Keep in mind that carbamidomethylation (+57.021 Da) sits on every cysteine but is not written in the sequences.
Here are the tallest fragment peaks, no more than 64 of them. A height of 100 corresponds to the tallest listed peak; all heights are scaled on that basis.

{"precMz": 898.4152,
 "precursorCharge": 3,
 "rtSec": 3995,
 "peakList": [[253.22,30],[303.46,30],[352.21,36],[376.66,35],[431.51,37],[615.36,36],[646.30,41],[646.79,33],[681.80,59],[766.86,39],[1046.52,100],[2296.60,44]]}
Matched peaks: nothing assigned
Top candidate: none found

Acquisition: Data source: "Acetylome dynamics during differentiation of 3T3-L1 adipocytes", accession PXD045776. Species sampled: Mus musculus. Sample details: strain: 3T3-L1; material: differentiating adipocyte cells; extract: acetyl-lysine peptide immunoaffinity enrichment. The proteins were cleaved with trypsin. Run on Q Exactive HF.